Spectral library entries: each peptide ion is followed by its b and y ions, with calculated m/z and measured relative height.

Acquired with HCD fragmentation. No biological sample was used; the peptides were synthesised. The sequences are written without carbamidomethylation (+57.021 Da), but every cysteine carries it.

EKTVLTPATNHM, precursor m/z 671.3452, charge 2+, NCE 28
258.145 282 b2
287.117 130 y2
359.193 239 b3
401.160 65 y3
458.261 152 b4
502.208 65 y4
571.345 152 b5
573.245 65 y5
596.820 109 b11^2
606.824 109 y11^2
670.298 999 y6
672.393 109 b6
771.345 630 y7
884.429 543 y8
983.498 282 y9
1055.573 43 b10
1084.546 543 y10

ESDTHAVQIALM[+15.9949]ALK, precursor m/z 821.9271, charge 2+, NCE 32
147.113 500 y1
217.082 40 b2
260.197 470 y2
331.234 460 y3
433.157 120 b4
434.693 60 b8^2
478.269 290 y4
491.235 240 b9^2
526.754 480 b10^2
570.215 649 b5
583.296 250 b11^2
591.353 220 y5
605.852 450 y11^2
641.253 999 b6
656.376 270 y12^2
656.814 220 b12^2
662.391 400 y6
692.332 50 b13^2
713.890 110 y13^2
740.321 739 b7
757.406 160 y14^2
775.475 300 y7
868.380 410 b8
903.533 539 y8
981.464 699 b9
1002.602 659 y9
1052.501 609 b10
1073.639 819 y10
1165.585 300 b11
1210.698 140 y11
1312.620 180 b12
1383.657 60 b13

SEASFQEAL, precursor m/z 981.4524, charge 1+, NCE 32
132.102 209 y1
203.139 220 y2
217.082 889 b2
288.119 999 b3
332.182 88 y3
375.151 637 b4
460.240 252 y4
522.219 241 b5
650.278 220 b6
779.321 362 b7

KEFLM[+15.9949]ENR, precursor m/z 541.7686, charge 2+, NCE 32
175.119 116 y1
258.145 139 b2
289.162 302 y2
339.666 23 y5^2
405.213 128 b3
413.200 23 y6^2
418.204 151 y3
518.297 46 b4
565.240 325 y4
678.324 337 y5
794.375 35 b6
825.392 999 y6
954.435 755 y7

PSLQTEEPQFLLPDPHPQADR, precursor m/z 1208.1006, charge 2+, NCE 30
175.119 70 y1
185.092 40 b2
298.176 30 b3
426.235 90 b4
527.282 40 b5
586.294 210 y5
656.325 50 b6
723.353 10 y6
785.368 180 b7
820.406 999 y7
1010.479 10 b9
1032.486 260 y9
1145.570 100 y10
1157.547 30 b10
1258.654 40 y11
1270.631 40 b11
1383.715 50 b12
1405.722 10 y12
1595.795 40 b14
1630.834 90 y14

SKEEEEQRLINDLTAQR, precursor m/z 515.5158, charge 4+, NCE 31
173.092 20 b3^2
175.119 70 y1
187.611 20 y3^2
216.134 100 b2
238.135 60 y4^2
303.178 110 y2
345.177 40 b3
374.215 350 y3
474.219 30 b4
475.262 999 y4
491.239 30 b12^3
508.736 70 b8^2
562.616 30 b14^3
565.278 140 b9^2
588.346 30 y5
603.262 20 b5
621.820 140 b10^2
678.841 100 b11^2
703.373 20 y6
732.305 20 b6
736.355 789 b12^2
792.897 30 b13^2
1129.548 10 b9

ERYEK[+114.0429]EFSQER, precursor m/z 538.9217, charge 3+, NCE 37
175.119 210 y1
286.151 130 b2
304.162 100 y2
333.664 20 y5^2
410.701 20 b5^2
432.220 200 y3
449.214 70 b3
519.252 999 y4
578.257 460 b4
666.321 889 y5
743.358 10 y10^2
795.363 350 y6
820.395 50 b5
949.437 90 b6
1037.501 20 y7

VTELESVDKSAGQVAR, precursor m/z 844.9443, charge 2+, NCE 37
175.119 220 y1
201.123 220 b2
246.156 80 y2
330.166 440 b3
345.224 60 y3
408.738 40 y8^2
443.250 100 b4
466.251 50 y9^2
473.283 20 y4
515.786 40 y10^2
530.305 170 y5
559.302 140 y11^2
572.293 30 b5
601.342 300 y6
623.823 100 y12^2
659.325 40 b6
680.365 140 y13^2
688.374 729 y7
744.886 70 y14^2
795.410 100 y15^2
816.469 999 y8
931.496 929 y9
1030.564 370 y10
1088.547 20 b10
1117.596 889 y11
1246.639 599 y12
1359.723 190 y13
1488.765 110 y14
1589.813 20 y15

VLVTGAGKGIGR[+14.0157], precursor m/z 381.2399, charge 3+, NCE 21
213.160 120 b2
365.222 80 y8^2
415.746 260 y9^2
465.280 999 y10^2
521.822 290 y11^2
601.378 20 y6
729.437 20 y8
830.484 10 y9

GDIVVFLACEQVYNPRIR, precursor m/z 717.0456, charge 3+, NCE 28
175.119 30 y1
286.140 350 b3
328.204 10 y5^2
385.208 230 b4
484.277 80 b5
523.299 20 y8^2
587.820 20 y9^2
631.345 40 b6
667.835 140 y10^2
703.354 390 y11^2
744.429 10 b7
759.896 340 y12^2
833.430 999 y13^2
882.964 929 y14^2
932.499 310 y15^2
989.041 20 y16^2

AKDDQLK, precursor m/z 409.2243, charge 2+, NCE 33
147.113 509 y1
200.139 100 b2
260.197 250 y2
315.166 60 b3
373.706 210 y6^2
388.255 100 y3
430.193 50 b4
503.282 210 y4
558.252 30 b5
618.309 999 y5
671.336 30 b6
746.404 130 y6

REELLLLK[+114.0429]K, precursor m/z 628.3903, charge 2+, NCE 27
147.113 410 y1
389.251 609 y2
415.194 110 b3
502.335 290 y3
555.338 180 b8^2
615.419 140 y4
641.362 340 b5
754.446 619 b6
867.530 999 b7
1109.668 500 b8

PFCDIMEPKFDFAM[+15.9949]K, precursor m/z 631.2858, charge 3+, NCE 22
147.113 91 y1
245.128 318 b2
294.148 45 y2
405.159 91 b3
500.252 681 y8^2
512.254 136 y4
520.186 136 b4
627.281 45 y5
630.294 91 y10^2
633.270 136 b5
686.836 136 y11^2
690.802 136 b11^2
744.349 182 y12^2
764.311 91 b6
774.349 136 y6
824.364 999 y13^2
893.353 227 b7
897.899 454 y14^2
999.497 91 y8

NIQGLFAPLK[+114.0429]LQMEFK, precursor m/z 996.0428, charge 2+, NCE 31
147.113 40 y1
228.134 190 b2
294.181 110 y2
356.193 200 b3
413.214 370 b4
526.298 150 b5
554.264 90 y4
624.344 140 y9^2
682.323 90 y5
744.404 50 b7
795.407 260 y6
818.450 70 y13^2
1037.545 80 y7
1247.682 999 y9
1318.719 420 y10
1465.787 350 y11
1635.893 190 y13